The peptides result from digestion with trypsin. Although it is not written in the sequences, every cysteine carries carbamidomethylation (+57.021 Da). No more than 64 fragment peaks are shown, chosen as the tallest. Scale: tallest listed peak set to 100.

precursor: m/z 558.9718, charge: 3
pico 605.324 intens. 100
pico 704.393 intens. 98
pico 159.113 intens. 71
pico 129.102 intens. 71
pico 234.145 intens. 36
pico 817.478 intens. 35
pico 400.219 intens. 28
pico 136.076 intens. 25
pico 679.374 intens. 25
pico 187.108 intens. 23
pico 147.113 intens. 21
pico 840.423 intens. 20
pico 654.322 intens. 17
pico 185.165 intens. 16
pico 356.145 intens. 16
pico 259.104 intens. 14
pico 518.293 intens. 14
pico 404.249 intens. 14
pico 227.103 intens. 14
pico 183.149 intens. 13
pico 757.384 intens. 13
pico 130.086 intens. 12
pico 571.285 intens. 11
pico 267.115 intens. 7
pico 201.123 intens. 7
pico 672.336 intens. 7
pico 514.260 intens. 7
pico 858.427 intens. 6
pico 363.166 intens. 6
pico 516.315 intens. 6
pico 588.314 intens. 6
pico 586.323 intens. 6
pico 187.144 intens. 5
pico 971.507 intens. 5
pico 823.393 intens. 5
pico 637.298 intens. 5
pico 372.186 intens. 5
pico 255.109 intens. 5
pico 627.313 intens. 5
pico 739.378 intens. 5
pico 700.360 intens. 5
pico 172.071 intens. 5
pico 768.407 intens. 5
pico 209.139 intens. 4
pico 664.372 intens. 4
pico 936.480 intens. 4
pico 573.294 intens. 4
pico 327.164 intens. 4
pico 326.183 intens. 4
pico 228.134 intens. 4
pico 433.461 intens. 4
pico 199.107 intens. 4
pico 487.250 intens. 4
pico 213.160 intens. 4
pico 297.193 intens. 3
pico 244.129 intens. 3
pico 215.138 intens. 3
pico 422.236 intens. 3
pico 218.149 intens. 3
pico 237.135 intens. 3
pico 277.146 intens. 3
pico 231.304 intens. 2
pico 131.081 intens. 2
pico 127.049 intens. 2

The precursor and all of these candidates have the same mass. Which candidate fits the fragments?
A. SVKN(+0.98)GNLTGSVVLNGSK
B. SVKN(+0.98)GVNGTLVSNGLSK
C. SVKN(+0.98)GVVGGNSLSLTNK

B, which is SVKN(+0.98)GVNGTLVSNGLSK. Looking at matched b and y ions, we get 6 for A, 15 for B and 7 for C.

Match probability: 0.95
Peak annotations: 605.324 is y6, 704.393 is y7, 159.113 is a2, 129.102 is y1-18, 234.145 is y2, 817.478 is y8, 400.219 is int. VKN(+0.98)G, 187.108 is b2, 147.113 is y1, 840.423 is b9-18, 185.165 is int. LV-28, 259.104 is int. SNG, 518.293 is y5, 404.249 is y4, 757.384 is b8, 130.086 is y1-17, 201.123 is int. LS, 858.427 is b9, 586.323 is b6, 187.144 is int. TL-28, 971.507 is b10, 372.186 is int. VNGT, 739.378 is b8-18, 700.360 is b7, 172.071 is int. NG, 487.250 is b5, 213.160 is int. LV, 297.193 is b3-18, 244.129 is b5^2, 215.138 is int. TL